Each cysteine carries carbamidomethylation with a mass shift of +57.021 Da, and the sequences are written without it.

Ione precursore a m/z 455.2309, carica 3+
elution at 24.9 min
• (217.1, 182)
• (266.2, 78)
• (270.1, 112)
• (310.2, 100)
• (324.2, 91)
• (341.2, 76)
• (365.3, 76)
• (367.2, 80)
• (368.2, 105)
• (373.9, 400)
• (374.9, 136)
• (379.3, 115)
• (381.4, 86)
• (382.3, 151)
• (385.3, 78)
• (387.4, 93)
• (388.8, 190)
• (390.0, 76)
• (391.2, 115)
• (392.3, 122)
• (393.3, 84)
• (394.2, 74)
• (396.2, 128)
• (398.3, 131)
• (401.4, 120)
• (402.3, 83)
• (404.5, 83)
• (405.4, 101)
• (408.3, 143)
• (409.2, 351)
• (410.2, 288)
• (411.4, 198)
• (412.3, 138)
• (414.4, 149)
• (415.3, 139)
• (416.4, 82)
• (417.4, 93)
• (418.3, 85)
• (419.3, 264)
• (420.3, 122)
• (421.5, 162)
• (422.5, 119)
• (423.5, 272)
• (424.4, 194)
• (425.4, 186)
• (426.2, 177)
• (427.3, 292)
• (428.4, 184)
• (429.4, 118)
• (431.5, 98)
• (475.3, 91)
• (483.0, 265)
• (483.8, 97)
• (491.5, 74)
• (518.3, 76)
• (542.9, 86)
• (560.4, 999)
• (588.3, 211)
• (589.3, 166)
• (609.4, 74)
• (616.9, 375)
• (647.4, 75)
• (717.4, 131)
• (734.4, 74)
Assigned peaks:
y4 475.3
y5 +L 588.3
y6 +E 717.4
y9++ +HQH 560.4
y9+++ 373.9
y10++ +L 616.9
b3 +MLH 382.3
b5 +QH 647.4
b5++ 324.2
b6++ +E 388.8
b10++ 609.4
a2 217.1
Matches:
  MLHQHELEQAK | secure
Calculated monoisotopic mass: 1362.6714 Da; Precursor error: -0.4 ppm; Explained intensity: 30%; Cleavages seen: 7 of 10; Source protein: Mitochondrial processing peptidase (TCDM_08441, V5BGV2); Protein positions: 272-282; Taxon: Trypanosoma cruzi

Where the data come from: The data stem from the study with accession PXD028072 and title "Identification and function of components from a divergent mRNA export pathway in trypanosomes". Sample origin: Trypanosoma cruzi Dm28c. The study looks for protein interactors of the mRNA export factors TcSub2 and TceIF4AIII in Trypanosoma cruzi, to find new parts of the trypanosome mRNA maturation and export machinery. Each bait purification is paired with a wild-type control purification. The sample: strain: Dm28c; treatment: pull-down bait TcSub2. The digesting enzyme was trypsin. The instrument in this experiment was LTQ Orbitrap XL ETD. Fragment tolerance: 0.5 m/z.